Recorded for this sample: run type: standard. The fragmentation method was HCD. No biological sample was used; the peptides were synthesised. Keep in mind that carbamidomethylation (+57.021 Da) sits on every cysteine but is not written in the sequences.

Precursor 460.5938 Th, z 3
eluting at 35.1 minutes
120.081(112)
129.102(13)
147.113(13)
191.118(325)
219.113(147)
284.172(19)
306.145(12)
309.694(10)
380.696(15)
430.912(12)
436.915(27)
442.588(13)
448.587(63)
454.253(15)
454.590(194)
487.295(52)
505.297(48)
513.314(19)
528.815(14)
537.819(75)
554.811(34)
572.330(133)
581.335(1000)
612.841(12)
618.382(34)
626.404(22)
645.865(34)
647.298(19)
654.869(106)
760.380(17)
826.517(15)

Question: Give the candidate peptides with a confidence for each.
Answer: AFSTFSILTKHK (0.99)

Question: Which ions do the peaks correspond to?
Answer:
120.081  imm. F
129.102  y1-H2O
147.113  y1
191.118  a2
219.113  b2
284.172  y2
306.145  b3
436.915  y11(3+)
454.590  parent-H2O(3+)
487.295  y8(2+)
513.314  y4
528.815  y9-H2O(2+)
537.819  y9(2+)
572.330  y10-H2O(2+)
581.335  y10(2+)
626.404  y5
645.865  y11-H2O(2+)
654.869  y11(2+)
826.517  y7